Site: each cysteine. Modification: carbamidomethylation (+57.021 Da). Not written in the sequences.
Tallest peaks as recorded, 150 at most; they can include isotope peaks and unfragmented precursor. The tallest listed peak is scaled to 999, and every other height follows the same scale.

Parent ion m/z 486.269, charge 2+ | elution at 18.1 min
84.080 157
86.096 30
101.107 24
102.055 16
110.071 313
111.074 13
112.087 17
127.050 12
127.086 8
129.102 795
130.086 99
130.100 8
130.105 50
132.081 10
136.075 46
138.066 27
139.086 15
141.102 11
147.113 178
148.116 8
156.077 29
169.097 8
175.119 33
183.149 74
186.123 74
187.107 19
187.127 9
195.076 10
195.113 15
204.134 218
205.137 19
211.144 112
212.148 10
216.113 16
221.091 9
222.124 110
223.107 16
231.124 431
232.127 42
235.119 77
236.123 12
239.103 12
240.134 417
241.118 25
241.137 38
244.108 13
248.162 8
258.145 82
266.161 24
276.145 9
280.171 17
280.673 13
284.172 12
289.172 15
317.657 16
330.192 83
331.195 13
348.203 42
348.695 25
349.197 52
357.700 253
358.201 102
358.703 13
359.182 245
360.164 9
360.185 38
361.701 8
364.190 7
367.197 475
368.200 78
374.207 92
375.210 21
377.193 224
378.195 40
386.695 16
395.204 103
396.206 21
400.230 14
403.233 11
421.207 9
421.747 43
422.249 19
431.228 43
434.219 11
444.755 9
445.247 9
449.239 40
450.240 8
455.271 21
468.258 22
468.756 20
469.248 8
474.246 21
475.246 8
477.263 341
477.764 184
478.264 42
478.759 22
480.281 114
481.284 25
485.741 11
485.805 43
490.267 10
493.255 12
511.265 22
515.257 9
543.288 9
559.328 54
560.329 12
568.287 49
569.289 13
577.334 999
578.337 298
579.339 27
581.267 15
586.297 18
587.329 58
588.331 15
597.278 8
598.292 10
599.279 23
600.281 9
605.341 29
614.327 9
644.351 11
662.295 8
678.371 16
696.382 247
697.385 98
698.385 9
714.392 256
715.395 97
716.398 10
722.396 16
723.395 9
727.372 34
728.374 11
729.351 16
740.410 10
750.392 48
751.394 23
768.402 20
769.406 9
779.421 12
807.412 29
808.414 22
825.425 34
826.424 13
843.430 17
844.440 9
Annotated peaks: 147.113 -> y_1; 204.134 -> y_2; 367.197 -> y_3; 480.281 -> y_4; 577.334 -> y_5; 289.172 -> y_5++; 714.392 -> y_6; 357.700 -> y_6++; 421.747 -> y_7++; 258.145 -> b_2; 395.204 -> b_3; 605.341 -> b_5; 768.402 -> b_6; 825.425 -> b_7; 129.102 -> y_1-H2O; 130.086 -> y_1-NH3; 186.123 -> y_2-H2O; 187.107 -> y_2-NH3; 240.134 -> b_2-H2O; 241.118 -> b_2-NH3; 377.193 -> b_3-H2O; 474.246 -> b_4-H2O; 587.329 -> b_5-H2O; 750.392 -> b_6-H2O; 807.412 -> b_7-H2O; 102.055 -> a_1; 740.410 -> a_6; 477.263 -> precursor-H2O++; 183.149 -> int(PI-CO); 211.144 -> int(PI); 221.091 -> int(YG); 235.119 -> int(HP); 266.161 -> int(KH); 348.203 -> int(HPI); 374.207 -> int(PIY); 431.228 -> int(PIYG); 511.265 -> int(HPIY); 84.080 -> Imm-K-NH3; 86.096 -> Imm-L/I; 101.107 -> Imm-K; 110.071 -> Imm-H; 136.075 -> Imm-Y; 111.074 -> Imm-H iso1; 130.105 -> y_1-H2O iso1; 148.116 -> y_1 iso1; 187.127 -> y_2-H2O iso1; 205.137 -> y_2 iso1; 212.148 -> int(PI) iso1; 236.123 -> int(HP) iso1; 241.137 -> b_2-H2O iso1; 358.201 -> y_6++ iso1; 358.703 -> y_6++ iso2; 368.200 -> y_3 iso1; 375.210 -> int(PIY) iso1; 378.195 -> b_3-H2O iso1; 396.206 -> b_3 iso1; 422.249 -> y_7++ iso1; 475.246 -> b_4-H2O iso1; 477.764 -> precursor-H2O++ iso1; 478.264 -> precursor-H2O++ iso2; 481.284 -> y_4 iso1; 578.337 -> y_5 iso1; 579.339 -> y_5 iso2; 588.331 -> b_5-H2O iso1; 715.395 -> y_6 iso1; 716.398 -> y_6 iso2; 751.394 -> b_6-H2O iso1; 769.406 -> b_6 iso1; 808.414 -> b_7-H2O iso1; 826.424 -> b_7 iso1
Likeliest peptide: EKHPIYGK
P(correct): 0.99
Formula: C45H70N12O12 | Calculated monoisotopic mass: 970.5236 Da | Cleavages seen: 7 of 7 | Source protein: Small ribosomal subunit protein uS17 (rpsQ, A0A0H5B2S8) | Residues: 34-41 | Precursor neutral mass: 970.523 Da | Order taken from the database: none

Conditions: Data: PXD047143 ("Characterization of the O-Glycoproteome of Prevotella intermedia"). Material from Prevotella intermedia ATCC 25611 = DSM 20706 was analysed. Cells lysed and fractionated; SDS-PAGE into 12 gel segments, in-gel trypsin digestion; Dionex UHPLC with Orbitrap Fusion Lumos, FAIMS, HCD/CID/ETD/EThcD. Conditions of this sample: strain: ATCC 25611. Peptides were produced with trypsin as the protease. What were the spectra measured on? Orbitrap Fusion Lumos.